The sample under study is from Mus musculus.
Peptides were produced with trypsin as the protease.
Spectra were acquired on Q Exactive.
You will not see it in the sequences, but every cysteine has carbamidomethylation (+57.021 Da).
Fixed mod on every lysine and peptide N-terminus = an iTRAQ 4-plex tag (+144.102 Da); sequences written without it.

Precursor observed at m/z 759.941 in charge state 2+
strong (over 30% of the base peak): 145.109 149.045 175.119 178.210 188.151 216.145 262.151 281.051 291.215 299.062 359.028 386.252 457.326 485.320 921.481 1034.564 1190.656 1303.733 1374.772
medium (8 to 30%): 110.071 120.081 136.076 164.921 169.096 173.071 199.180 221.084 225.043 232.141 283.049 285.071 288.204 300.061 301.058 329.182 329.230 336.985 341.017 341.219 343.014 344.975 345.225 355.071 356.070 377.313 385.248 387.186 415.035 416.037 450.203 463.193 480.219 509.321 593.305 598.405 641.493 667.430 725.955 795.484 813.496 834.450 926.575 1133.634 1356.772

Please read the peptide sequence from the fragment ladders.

The precursor appears at m/z 759.941 with charge 2+; its neutral mass is 1517.867 Da.

y series, C-terminal end first, starting from the mass of water plus a proton (19.018):
y1 175.119: +156.101 = R
y2 262.151: +87.032 = S
y(n) 480.219: +218.068 = possibly A + M(+15.99), or M + S (order not shown)
y(n) 593.305: +113.086 = L/I
y(n) 834.450: +241.145 = possibly L/I + Q (order not shown)
y(n) 921.481: +87.031 = S
y(n) 1034.564: +113.083 = L/I
y(n) 1133.634: +99.070 = V
y(n) 1190.656: +57.022 = G
y(n) 1303.733: +113.077 = L/I
The last y ion falls 215.14 short of MH+, which corresponds to A with the terminal +144.10

b series, reading in from the N-terminus, initial value a proton (1.007):
b1 216.145: +215.138 = A with the terminal +144.10
b2 329.230: +113.085 = L/I
b3 386.252: +57.022 = G
b4 485.320: +99.068 = V
b5 598.405: +113.085 = L/I
b7 813.496: +215.091 = possibly N + T, or Q + S (order not shown)
b8 926.575: +113.079 = L/I

Across the two ladders, b 813.496 to the complement of y 834.450: 128.06 = Q

The steps fix ALGVLSQLL(218.068 Da)SR, where a mass stands for residues that they leave open. L = Leu or Ile.

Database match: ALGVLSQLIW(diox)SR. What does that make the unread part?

- W(diox): calculated 218.069, observed 218.068
Total: 1517.869 Da calculated, 1517.867 Da from the precursor.

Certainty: 90%
Identified fragments: 386.252 -> b3; 1034.564 -> y8; 1190.656 -> y10; 921.481 -> y7; 485.320 -> b4; 216.145 -> b1; 262.151 -> y2; 175.119 -> y1; 1303.733 -> y11; 145.109 -> intact tag; 188.151 -> a1; 457.326 -> a4; 329.182 -> int LSQ; 1133.634 -> y9; 329.230 -> b2; 598.405 -> b5; 795.484 -> b7-H2O; 813.496 -> b7; 834.450 -> y6; 480.219 -> y3; 926.575 -> b8; 593.305 -> y4; 463.193 -> y3-NH3; 667.430 -> b6-H2O